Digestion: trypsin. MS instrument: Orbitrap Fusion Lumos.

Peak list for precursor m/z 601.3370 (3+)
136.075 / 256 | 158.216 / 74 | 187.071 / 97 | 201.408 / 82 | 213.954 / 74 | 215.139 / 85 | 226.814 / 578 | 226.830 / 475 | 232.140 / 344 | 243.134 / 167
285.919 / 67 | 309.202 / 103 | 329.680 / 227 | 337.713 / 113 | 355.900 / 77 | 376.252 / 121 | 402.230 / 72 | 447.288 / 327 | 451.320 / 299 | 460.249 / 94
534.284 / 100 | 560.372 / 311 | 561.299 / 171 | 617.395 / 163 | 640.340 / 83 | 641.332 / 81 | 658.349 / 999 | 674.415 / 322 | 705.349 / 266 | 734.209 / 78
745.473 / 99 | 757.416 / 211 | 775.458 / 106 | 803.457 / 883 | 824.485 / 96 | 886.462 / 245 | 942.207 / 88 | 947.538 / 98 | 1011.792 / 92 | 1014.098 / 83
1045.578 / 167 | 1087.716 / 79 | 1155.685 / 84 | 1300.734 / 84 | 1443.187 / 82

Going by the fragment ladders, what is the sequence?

At charge 3+, a precursor m/z of 601.3370 gives a neutral mass of 1800.989 Da.

Series: y; read from: C-terminus; start: water plus a proton (19.018):
y2 232.140: +213.122 = perhaps G + R, or N + V (order unknown)
y4 460.249: +228.109 = perhaps D + L/I, or E + V, or M + P (order unknown)
y5 561.299: +101.050 = T
y6 658.349: +97.050 = P
y7 757.416: +99.067 = V
y8 886.462: +129.046 = E
Step from the final y ion to the whole peptide (MH+): 915.53 = unidentified residues

In the b series, reading runs from the N-terminus and begins at a proton (1.007):
b1 376.252: +375.245 = A with the terminal +304.21
b2 447.288: +71.036 = A
b3 560.372: +113.084 = L/I
b4 617.395: +57.023 = G
b5 674.415: +57.020 = G
b6 803.457: +129.042 = E
b8 1045.578: +242.121 = perhaps E + L/I, or N + Q (order unknown)

Between the cleavages of b 803.457 and y 886.462, by the precursor mass: 113.08 = L/I

Result: [TMTpro]-AALGGELEVPT{228.109}{213.122}, incomplete where a mass is shown. L stands for leucine or isoleucine, which have the same mass.

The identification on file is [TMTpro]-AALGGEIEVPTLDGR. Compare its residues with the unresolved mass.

228.109 Da is LD, whose residues add up to 228.111.
213.122 Da is GR, whose residues add up to 213.123.
Whole peptide: calculated 1800.991 Da, measured 1800.989.

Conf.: secure, 99%
Explained peaks: 232.140: y2, 460.249: y4, 561.299: y5, 658.349: y6, 329.680: y6++, 757.416: y7, 886.462: y8, 376.252: b1, 447.288: b2, 560.372: b3, 617.395: b4, 674.415: b5, 803.457: b6, 1045.578: b8, 640.340: y6-H2O, 775.458: a6, 187.071: internal-GE, 215.139: internal-TL, 243.134: internal-EI